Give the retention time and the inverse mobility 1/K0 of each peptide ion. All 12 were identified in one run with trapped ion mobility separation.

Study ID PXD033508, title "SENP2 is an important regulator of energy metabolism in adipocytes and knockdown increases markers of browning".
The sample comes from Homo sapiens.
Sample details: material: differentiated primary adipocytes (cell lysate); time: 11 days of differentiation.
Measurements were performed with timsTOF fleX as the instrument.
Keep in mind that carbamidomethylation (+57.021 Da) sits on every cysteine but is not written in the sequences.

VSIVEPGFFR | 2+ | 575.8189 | 48.0 min | 0.867
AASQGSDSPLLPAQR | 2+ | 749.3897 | 15.3 min | 0.979
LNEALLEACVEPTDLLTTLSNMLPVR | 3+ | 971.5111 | 80.9 min | 1.061
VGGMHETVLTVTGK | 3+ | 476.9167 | 19.0 min | 0.751
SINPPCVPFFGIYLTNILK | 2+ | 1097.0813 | 80.7 min | 1.237
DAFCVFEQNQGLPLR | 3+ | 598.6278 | 56.5 min | 0.829
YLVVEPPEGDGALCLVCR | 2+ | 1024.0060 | 53.8 min | 1.150
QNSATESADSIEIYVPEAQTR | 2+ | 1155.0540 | 40.6 min | 1.213
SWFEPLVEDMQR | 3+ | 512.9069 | 65.5 min | 0.798
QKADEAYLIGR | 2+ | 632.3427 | 14.0 min | 0.924
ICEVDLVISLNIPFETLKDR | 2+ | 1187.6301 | 79.0 min | 1.401
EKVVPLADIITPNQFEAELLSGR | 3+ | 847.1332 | 78.4 min | 0.966